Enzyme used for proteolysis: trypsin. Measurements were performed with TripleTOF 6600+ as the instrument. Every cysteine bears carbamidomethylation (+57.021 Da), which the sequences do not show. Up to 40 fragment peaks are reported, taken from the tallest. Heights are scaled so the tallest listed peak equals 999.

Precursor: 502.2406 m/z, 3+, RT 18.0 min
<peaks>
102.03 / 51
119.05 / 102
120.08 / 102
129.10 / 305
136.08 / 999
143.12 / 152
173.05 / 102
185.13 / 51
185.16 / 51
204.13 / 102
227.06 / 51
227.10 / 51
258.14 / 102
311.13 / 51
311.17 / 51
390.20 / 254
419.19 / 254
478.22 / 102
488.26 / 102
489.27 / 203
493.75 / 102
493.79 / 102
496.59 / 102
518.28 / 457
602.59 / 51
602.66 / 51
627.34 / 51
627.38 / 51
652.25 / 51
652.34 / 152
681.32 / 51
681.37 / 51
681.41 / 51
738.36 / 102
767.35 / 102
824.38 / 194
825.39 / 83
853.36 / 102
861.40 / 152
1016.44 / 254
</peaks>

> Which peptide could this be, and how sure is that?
{"RFDVYGDYVGEGK": "99%"}

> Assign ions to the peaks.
{"immonium F": 120.08, "y1-H2O": 129.10, "immonium Y": 136.08, "y4": 390.20, "y5": 489.27, "b4": 518.28, "y6": 652.34, "b5": 681.32, "b6": 738.36, "y7": 767.35, "y8": 824.38, "b8": 1016.44}

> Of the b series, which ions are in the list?
b4, b5, b6 and b8.

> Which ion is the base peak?
m/z 136.08 is identified as immonium Y, representing the immonium ion of tyrosine.

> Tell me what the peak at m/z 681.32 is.
m/z 681.32 is labelled b5, which refers to the first 5 residues (RFDVY), charge 1+.

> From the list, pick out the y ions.
y4, y5, y6, y7 and y8.